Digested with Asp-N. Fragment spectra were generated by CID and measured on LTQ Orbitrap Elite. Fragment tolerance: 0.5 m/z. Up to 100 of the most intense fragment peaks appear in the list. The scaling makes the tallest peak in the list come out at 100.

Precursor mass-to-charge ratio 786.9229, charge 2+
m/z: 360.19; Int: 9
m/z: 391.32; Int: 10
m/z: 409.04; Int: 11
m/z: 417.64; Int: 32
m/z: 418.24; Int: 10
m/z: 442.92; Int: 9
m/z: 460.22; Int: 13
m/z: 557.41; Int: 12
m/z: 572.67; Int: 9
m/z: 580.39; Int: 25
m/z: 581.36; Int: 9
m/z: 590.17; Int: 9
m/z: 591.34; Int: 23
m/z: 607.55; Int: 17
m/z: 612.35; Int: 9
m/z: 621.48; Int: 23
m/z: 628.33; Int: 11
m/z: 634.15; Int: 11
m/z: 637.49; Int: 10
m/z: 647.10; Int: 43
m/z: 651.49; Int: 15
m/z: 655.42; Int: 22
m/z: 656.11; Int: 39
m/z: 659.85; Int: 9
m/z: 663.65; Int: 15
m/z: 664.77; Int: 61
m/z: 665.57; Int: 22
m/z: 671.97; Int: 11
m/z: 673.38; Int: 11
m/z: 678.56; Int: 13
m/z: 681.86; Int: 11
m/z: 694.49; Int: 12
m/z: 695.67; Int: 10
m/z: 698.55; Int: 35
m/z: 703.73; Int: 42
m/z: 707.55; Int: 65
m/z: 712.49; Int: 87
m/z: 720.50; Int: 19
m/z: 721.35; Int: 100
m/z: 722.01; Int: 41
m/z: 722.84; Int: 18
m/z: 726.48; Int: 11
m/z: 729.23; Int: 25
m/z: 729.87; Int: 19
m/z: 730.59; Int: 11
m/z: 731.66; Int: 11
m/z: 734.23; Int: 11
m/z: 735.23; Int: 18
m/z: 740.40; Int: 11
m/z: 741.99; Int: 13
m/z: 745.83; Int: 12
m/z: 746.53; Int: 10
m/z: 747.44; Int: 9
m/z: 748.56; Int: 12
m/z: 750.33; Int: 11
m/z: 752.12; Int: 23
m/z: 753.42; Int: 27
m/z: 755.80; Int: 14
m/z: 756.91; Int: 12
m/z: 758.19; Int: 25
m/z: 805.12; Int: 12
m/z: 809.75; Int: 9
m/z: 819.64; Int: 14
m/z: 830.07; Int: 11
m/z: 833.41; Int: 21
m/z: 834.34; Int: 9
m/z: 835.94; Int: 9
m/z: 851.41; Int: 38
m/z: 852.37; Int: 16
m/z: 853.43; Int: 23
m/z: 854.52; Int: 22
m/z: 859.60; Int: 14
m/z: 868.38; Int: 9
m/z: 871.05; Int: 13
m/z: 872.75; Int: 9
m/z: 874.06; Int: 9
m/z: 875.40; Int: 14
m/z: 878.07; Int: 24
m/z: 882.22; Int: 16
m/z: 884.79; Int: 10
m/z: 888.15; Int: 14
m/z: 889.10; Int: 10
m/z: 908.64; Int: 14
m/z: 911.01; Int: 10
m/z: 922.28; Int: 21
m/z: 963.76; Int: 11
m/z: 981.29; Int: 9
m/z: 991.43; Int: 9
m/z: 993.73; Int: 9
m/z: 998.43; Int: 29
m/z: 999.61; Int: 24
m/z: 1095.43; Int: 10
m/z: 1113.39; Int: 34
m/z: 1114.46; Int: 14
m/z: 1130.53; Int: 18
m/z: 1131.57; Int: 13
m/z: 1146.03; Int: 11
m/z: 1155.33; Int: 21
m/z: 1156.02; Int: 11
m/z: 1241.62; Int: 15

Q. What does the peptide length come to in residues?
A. Peptide length = 14 residues.

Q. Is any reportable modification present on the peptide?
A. No, nothing to report.

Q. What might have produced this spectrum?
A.
1) DKAQHATVFDKSII (0.99)

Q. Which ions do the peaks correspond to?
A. b13++ (721.35) | b12++ (664.77) | b8 (851.41) | b10 (1113.39) | b9 (998.43) | y8 (922.28) | b8-H2O (833.41) | b7-NH3 (735.23) | y10 (1130.53) | b8 13C (852.37) | b11 (1241.62) | b10 13C (1114.46) | y10 13C (1131.57) | y4 (460.22) | b7-H2O (734.23) | b6-NH3 (634.15) | b10-H2O (1095.43)

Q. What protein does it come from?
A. Small ribosomal subunit protein eS25A (rps2502, P79009), residues 14 to 27; it is shared, with other genes numbering 1.

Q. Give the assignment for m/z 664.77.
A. m/z 664.77: b12++, the first 12 residues (DKAQHATVFDKS), charge 2+.